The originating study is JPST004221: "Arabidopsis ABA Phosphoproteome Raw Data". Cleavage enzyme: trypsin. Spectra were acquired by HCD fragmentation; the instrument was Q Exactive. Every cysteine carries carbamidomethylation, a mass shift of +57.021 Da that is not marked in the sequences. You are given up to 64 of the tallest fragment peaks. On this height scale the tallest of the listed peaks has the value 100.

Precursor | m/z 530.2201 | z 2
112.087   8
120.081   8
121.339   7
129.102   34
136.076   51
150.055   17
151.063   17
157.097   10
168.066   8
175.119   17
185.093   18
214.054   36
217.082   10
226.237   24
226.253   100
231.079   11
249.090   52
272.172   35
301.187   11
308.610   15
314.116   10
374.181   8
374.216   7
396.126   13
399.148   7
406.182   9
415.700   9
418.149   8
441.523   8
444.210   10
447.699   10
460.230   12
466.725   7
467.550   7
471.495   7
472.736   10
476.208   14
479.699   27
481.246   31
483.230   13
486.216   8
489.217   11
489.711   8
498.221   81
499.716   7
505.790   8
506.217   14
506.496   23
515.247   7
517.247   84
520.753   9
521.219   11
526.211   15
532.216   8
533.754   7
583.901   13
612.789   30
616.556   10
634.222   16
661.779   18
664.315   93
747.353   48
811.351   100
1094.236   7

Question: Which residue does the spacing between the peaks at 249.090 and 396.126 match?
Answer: The spacing of 147.036 matches methionine (M) with oxidation, whose residue mass is 147.035.

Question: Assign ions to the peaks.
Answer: {"175.119": "y1", "460.230": "y4", "517.247": "y5", "664.315": "y6", "811.351": "y7", "406.182": "y7^2", "479.699": "y8^2", "249.090": "b2", "396.126": "b3", "747.353": "y7-CH4SO", "374.181": "y7-CH4SO^2", "447.699": "y8-CH4SO^2", "185.093": "b2-CH4SO", "231.079": "b2-H2O", "498.221": "prec-CH4SO^2", "521.219": "prec-H2O^2", "112.087": "imm R-NH3", "120.081": "imm F"}

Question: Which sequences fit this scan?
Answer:
#1 TM[Oxidation]M[Oxidation]FGGNNR	confident